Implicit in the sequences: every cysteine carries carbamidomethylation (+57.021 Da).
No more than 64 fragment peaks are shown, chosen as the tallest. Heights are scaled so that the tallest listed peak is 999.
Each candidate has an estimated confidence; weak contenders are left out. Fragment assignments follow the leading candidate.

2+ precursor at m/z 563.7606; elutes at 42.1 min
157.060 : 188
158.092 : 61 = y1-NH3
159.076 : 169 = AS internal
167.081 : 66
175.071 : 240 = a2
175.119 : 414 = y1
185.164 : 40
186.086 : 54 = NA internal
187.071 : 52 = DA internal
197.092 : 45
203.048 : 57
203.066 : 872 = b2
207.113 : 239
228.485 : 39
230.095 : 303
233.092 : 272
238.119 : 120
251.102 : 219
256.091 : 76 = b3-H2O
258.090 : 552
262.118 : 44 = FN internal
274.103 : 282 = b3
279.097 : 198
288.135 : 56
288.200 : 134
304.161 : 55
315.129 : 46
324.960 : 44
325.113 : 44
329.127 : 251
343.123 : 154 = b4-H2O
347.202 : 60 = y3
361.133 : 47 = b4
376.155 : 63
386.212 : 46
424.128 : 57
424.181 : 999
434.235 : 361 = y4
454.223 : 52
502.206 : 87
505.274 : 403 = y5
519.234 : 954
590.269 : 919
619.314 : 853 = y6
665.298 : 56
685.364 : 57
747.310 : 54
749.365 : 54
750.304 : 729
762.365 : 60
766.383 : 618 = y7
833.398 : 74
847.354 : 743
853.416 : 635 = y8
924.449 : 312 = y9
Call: SDASFNASTAR
Reliability: 99%
Modifications: none; Chemical formula: C45H71N15O19; Calculated monoisotopic mass: 1125.5051 Da; Mass error: +1.4 ppm; Organism: Ruegeria pomeroyi; Neutral mass: 1125.507 Da; Order not fixed by the main ion series: S1-D2, T9-A10
Likely also present: YDPCAPCSR [z=2] - 279.097: b2, 519.234: y4, 590.269: y5, 750.304: y6, 847.354: y7

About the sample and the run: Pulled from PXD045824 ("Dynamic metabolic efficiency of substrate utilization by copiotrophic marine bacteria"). Species listed for the study: Alteromonas macleodii and Ruegeria pomeroyi DSS-3. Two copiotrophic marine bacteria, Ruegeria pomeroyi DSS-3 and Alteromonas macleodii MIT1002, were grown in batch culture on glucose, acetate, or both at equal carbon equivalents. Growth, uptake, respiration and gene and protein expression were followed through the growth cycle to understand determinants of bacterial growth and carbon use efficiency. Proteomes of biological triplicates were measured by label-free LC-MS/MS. The peptides come from proteins digested with trypsin. Instrument of acquisition: Orbitrap Fusion.